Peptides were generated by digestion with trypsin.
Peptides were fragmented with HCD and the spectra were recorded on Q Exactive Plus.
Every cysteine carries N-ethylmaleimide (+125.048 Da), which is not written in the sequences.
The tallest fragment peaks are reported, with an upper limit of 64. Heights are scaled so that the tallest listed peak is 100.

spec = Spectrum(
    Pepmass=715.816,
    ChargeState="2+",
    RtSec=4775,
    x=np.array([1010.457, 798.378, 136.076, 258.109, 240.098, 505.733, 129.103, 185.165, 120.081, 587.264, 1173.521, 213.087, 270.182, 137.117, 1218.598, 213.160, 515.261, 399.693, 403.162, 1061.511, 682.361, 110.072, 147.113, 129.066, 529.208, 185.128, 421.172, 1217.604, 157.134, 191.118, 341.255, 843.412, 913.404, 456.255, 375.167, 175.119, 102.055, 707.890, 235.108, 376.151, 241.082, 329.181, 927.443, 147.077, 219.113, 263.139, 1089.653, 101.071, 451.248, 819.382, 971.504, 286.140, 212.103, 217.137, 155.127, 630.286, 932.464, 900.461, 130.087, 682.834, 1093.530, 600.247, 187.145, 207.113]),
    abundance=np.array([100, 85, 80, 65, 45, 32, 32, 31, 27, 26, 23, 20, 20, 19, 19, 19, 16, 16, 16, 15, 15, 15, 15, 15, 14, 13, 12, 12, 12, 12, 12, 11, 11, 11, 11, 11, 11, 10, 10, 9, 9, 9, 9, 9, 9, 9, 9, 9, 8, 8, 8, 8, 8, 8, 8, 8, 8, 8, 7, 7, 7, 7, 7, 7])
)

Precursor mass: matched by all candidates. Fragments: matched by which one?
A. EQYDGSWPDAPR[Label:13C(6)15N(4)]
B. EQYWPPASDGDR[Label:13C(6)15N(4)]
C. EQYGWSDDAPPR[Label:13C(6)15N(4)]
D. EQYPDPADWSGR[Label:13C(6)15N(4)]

EQYPDPADWSGR[Label:13C(6)15N(4)], listed as D. Counting the matched b and y ions gives 7 for A, 7 for B, 7 for C and 13 for D.

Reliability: firm
Marked peaks: 101.07 -> immonium Q, 102.06 -> a1, 136.08 -> immonium Y, 185.13 -> y1, 213.09 -> PD internal, 240.10 -> b2-H2O, 241.08 -> b2-NH3, 258.11 -> b2, 329.18 -> y3, 376.15 -> YPD internal, 399.69 -> y7 2+, 403.16 -> b3-H2O, 421.17 -> b3, 505.73 -> y9 2+, 515.26 -> y4, 587.26 -> y10 2+, 630.29 -> y5, 798.38 -> y7, 913.40 -> y8, 1010.46 -> y9, 1173.52 -> y10